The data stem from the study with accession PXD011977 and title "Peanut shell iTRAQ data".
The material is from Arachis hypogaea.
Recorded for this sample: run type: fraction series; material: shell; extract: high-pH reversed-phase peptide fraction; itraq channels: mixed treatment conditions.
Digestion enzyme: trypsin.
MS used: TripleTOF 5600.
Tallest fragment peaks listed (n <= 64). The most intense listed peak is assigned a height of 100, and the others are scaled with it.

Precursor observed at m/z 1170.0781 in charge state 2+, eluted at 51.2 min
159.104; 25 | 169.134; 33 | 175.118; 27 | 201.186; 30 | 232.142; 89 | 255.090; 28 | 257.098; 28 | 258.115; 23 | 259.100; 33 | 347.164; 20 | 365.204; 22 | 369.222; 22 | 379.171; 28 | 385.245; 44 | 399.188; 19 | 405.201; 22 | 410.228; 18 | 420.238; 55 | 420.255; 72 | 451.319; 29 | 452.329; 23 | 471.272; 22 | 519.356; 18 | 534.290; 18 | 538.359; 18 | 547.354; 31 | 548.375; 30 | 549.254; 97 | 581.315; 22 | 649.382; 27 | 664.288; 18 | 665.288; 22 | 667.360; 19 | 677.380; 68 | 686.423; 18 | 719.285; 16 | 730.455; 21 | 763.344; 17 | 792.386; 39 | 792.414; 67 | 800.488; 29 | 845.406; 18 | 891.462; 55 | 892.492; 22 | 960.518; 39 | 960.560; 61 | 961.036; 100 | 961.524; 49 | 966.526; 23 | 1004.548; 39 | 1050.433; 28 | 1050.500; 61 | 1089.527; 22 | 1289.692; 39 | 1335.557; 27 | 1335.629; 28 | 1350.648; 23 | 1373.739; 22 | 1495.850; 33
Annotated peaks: y1+ +R (175.118), y2+ +G (232.142), y3+ +D (347.164), y5+ +MA (549.254), y6+ +D (664.288), y7+ +V (763.344), y9+ +WT (1050.500), y12+ +GLD (1335.629), b1+ +[iTRAQ8plex]-D (420.238), b4+ +TGV (677.380), b5+ +D (792.414), b6+ +V (891.462), b7+ +I (1004.548), b10+ +GLD (1289.692), a4+ (649.382)
Ranking: {"[iTRAQ8plex]-DTGVDVIGLDWTVDMADGR": "99%"}
Theoretical neutral mass: 2338.1418 Da | Matched intensity: 35% | Backbone bonds with an ion: 12 of 18 | Neutral mass: 2338.142 Da | Stretches of unproven order: T2-V4, G8-D10, W11-T12, M15-A16